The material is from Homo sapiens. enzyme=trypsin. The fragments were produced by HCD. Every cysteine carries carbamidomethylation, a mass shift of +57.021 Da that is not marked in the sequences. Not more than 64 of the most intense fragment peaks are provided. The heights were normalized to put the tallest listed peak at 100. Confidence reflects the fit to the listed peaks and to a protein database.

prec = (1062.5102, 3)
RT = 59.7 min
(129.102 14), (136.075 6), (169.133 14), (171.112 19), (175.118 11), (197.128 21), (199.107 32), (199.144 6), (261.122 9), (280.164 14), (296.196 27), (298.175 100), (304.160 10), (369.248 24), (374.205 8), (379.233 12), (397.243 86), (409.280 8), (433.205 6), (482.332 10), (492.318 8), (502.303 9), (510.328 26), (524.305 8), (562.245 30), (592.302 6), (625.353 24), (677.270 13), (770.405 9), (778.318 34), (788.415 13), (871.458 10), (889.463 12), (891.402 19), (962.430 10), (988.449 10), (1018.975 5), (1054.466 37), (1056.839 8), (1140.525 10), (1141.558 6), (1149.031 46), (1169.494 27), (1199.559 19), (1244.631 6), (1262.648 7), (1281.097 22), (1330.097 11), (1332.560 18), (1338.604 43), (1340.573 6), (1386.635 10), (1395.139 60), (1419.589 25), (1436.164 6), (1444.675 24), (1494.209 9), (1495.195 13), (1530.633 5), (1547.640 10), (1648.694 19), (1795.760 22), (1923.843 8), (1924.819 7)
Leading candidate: TPVVIDYTPYLKFTQSYDYLTDEEER
Confidence in the match: 99%
Formula: C146H213N31O49
Calculated mass: 3184.5128 Da
Error: -1.3 ppm
Intensity explained: 93%
Protein match: RUN domain-containing protein 3A (RUNDC3A, Q59EK9)
Protein positions: 195-220
Precursor neutral mass: 3184.509 Da
Residues the ladder does not order: T1-P2, P9-Y10
Peak identities:
175.118: y1
304.160: y2
433.205: y3
562.245: y4
677.270: y5
778.318: y6
891.402: y7
1054.466: y8
1169.494: y9
1332.560: y10
1419.589: y11
1547.640: y12
1648.694: y13
1795.760: y14
1923.843: y15
962.430: y15^2+
1018.975: y16^2+
1149.031: y18^2+
1199.559: y19^2+
1281.097: y20^2+
1338.604: y21^2+
1395.139: y22^2+
1444.675: y23^2+
1494.209: y24^2+
199.107: b2
298.175: b3
397.243: b4
510.328: b5
625.353: b6
788.415: b7
889.463: b8
1140.525: y18-17^2+
1330.097: y21-17^2+
1386.635: y22-17^2+
1436.164: y23-17^2+
280.164: b3-18
379.233: b4-18
492.318: b5-18
770.405: b7-18
871.458: b8-18
171.112: a2
369.248: a4
482.332: a5
1056.839: precursor-17^3+
169.133: internal-PV-28
197.128: internal-PV
199.144: internal-VV
261.122: internal-PY
296.196: internal-PVV
374.205: internal-PYL
409.280: internal-PVVI
502.303: internal-PYLK
524.305: internal-PVVID
136.075: Imm-Y